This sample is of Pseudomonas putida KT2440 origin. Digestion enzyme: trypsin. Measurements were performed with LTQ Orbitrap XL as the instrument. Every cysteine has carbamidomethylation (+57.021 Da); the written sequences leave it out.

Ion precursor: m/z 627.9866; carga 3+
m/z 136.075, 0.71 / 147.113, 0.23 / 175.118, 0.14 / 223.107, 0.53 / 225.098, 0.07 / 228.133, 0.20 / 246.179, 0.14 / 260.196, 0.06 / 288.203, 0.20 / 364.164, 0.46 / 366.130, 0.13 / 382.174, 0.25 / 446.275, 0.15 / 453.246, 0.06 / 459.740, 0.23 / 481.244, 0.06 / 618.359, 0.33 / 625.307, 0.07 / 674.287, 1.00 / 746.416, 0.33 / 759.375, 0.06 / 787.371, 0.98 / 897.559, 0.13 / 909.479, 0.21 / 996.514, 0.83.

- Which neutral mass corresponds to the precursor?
  1880.938 Da. Working: subtract the proton mass 1.00728 from the m/z, then multiply by 3.

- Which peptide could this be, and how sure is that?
  SHSAAYGLVSYQTAWLK [0.99]

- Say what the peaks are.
  147.113 is y1, 260.196 is y2, 446.275 is y3, 618.359 is y5, 746.416 is y6, 909.479 is y7, 996.514 is y8, 225.098 is b2, 674.287 is b7, 787.371 is b8, 759.375 is a8, 136.075 is imm. Y